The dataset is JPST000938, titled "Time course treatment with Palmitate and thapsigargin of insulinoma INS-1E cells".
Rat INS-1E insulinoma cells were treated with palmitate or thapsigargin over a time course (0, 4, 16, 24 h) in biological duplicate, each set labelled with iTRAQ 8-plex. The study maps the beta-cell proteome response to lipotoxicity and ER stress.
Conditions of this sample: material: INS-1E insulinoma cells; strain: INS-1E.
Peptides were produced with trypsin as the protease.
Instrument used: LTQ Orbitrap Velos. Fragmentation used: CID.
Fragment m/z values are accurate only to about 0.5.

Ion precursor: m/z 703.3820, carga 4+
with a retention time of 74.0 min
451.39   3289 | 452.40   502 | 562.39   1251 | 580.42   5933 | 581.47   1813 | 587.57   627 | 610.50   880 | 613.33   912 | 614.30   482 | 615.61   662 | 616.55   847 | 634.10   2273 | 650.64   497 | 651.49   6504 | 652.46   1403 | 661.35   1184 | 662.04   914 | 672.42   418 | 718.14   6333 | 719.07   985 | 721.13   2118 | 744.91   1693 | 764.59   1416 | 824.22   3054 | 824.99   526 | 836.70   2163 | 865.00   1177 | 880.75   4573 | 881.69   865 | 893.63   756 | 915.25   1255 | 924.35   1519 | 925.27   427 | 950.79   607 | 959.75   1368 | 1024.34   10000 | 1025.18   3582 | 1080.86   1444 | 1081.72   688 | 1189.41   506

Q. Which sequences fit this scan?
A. [iTRAQ8plex]-RLDTEELC[Carbamidomethyl]LPDISAEIAEK[iTRAQ8plex] - confident, 99%

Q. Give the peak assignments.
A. 451.39 is y1; 452.40 is y1+i; 562.39 is y2-H2O; 580.42 is y2; 651.49 is y3; 652.46 is y3+i; 661.35 is b8^2 or a3; 672.42 is b3-NH3; 718.14 is b9^2; 764.59 is y4; 824.22 is b11^2; 880.75 is b12^2; 893.63 is y5; 915.25 is b13-H2O^2; 924.35 is b13^2; 950.79 is b14-H2O^2; 959.75 is b14^2; 1024.34 is b15^2; 1080.86 is b16^2

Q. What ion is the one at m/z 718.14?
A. m/z 718.14 corresponds to b9^2, i.e. the first 9 residues (RLDTEELCL), charge 2+.

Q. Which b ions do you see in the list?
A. b9, b11, b12, b13, b14, b15 and b16.

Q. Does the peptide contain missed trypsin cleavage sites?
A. 1, located after R1.

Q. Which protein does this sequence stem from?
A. Choline kinase alpha (Chka, Q01134, Rattus norvegicus), residues 209 to 227.